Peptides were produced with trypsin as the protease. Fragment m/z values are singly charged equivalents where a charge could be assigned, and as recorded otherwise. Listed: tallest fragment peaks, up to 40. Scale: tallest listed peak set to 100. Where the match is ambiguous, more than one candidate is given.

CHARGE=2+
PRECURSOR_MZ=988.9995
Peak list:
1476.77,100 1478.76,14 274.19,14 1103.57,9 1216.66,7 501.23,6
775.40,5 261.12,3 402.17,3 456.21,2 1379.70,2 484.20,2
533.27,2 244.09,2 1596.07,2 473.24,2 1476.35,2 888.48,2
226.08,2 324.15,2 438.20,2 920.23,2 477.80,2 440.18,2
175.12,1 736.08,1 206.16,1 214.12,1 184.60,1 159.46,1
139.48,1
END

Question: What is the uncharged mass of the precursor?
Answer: By the relation M = (m/z − 1.00728) × 2, M is 1975.984 Da.

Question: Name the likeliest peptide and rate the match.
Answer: GTENVPYLNTLLEGSDVR, high

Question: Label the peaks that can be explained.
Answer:
  175.12 y1+
  214.12 int(NV)
  226.08 int(EN-H2O)
  244.09 int(EN)
  261.12 int(PY)
  274.19 y2+
  402.17 b4+
  473.24 a5+
  484.20 b5-NH3+
  501.23 b5+
  533.27 y5+
  775.40 y7+
  888.48 y8+
  1103.57 y10+
  1216.66 y11+
  1379.70 y12+
  1476.77 y13+

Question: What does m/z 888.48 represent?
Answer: m/z 888.48 is labelled y8+, which refers to the last 8 residues (LLEGSDVR), charge 1+.

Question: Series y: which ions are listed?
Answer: y1, y2, y5, y7, y8, y10, y11, y12 and y13.

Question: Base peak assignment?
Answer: The ion y13+ accounts for m/z 1476.77: the last 13 residues (PYLNTLLEGSDVR), charge 1+.

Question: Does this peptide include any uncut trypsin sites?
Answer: No site was missed.